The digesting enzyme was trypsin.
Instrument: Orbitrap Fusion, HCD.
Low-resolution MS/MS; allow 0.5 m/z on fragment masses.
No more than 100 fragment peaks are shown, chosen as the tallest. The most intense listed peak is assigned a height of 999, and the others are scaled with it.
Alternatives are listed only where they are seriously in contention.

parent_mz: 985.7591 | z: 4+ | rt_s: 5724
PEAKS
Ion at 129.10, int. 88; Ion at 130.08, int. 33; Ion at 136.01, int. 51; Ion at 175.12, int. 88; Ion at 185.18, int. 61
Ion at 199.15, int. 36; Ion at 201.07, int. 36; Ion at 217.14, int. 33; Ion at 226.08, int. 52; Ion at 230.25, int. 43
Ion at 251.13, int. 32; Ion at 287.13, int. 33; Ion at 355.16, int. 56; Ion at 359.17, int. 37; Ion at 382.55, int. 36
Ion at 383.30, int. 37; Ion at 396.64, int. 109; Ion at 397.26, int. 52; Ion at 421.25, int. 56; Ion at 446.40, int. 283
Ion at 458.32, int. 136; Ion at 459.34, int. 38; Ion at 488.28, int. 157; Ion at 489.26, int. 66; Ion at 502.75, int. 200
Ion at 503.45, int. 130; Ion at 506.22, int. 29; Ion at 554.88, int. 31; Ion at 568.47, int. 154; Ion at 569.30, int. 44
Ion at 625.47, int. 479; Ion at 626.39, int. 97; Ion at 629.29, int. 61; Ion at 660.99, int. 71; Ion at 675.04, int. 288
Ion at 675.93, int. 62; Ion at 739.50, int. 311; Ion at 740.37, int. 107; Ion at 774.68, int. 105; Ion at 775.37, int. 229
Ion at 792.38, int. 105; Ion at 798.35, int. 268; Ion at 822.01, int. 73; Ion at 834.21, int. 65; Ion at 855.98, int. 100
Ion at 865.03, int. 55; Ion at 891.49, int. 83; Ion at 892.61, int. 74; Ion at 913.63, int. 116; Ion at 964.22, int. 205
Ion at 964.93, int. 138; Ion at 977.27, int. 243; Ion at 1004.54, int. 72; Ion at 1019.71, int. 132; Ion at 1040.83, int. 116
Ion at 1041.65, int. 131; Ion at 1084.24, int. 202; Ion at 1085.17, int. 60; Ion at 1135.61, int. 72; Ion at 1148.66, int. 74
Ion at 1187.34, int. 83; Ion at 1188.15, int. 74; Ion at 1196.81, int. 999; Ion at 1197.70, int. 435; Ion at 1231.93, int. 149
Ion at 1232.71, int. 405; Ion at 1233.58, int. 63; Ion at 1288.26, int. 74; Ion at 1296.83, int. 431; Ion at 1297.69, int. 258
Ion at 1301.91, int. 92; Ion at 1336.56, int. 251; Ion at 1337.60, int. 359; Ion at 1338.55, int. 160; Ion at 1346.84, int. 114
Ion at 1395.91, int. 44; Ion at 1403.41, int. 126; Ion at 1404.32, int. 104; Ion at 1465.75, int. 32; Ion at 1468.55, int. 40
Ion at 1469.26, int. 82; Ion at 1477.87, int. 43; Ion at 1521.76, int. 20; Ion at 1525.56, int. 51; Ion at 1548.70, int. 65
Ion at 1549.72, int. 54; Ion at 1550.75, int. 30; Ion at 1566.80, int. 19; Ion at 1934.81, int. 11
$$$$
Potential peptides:
- LHK[+42.0106]AHYVLMNVEAPQEVIDELETTFRFNDAVIR (0.90)
Monoisotopic mass: 3938.9989 Da | Error: +2.1 ppm | Intensity explained: 54% | Bonds covered: 18 of 32 | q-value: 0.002 | Measured neutral mass: 3939.007 Da | Order not fixed by the main ion series: L1-H2, A4-H5, P14-Q15, V17-I18, E20-N28, A30-I32
Peak identities:
136.01 immonium Y
175.12 y1
251.13 b2
287.13 y5++
396.64 b6++
421.25 b3
446.40 b7++
458.32 y4
459.34 y4 M+1
502.75 b8++
568.47 b9++
625.47 b10++
629.29 b5
675.04 b11++
739.50 b12++
775.37 b6-NH3 or b13++
792.38 b6
798.35 y20+++
822.01 y21+++
855.98 y14++
865.03 y22+++
891.49 b7
913.63 y15++
1004.54 b8
1019.71 y17++
1084.24 y18++
1135.61 b9
1196.81 y20++
1296.83 y22++
1337.60 y23-H2O++ or y23-NH3++
1403.41 y24++
1477.87 b12
1525.56 y26++
1548.70 b13
1549.72 b13 M+1